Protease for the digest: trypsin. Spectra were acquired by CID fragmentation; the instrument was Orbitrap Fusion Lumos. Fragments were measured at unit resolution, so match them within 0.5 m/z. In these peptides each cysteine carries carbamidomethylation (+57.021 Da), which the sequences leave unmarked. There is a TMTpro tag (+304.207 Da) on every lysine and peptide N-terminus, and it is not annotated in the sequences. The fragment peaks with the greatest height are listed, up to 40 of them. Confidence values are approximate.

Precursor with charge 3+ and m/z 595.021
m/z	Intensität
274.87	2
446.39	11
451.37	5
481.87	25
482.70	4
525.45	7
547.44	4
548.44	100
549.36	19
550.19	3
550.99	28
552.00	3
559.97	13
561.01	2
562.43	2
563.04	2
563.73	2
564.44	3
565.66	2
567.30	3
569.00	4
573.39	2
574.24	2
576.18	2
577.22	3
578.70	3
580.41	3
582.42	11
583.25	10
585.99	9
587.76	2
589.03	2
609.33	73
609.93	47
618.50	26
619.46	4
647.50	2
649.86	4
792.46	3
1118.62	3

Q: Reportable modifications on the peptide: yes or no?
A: No, none.

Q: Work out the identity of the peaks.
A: y2++ = 274.87, b6++ = 446.39, y1 = 451.37, b7++ = 481.87, b8++ = 525.45, y2 = 548.44, y2 iso1 = 549.36, b9-H2O++ = 559.97, b3 = 562.43, b9++ = 569.00, b10-H2O++ = 609.33, b10++ = 618.50, y3 = 647.50, b5 = 792.46, b9-H2O = 1118.62

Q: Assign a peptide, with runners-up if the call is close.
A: LGSTEVASSVPK
Confidence: 99%

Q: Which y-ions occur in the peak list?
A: y1, y2 and y3.

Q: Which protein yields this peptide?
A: YTH domain-containing family protein (Ythdf2, Q1JU70), residues 194 to 205.

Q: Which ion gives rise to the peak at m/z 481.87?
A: The peak at m/z 481.87 is the ion b7++, which here means the first 7 residues (LGSTEVA), charge 2+.

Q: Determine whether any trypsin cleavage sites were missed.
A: No missed sites.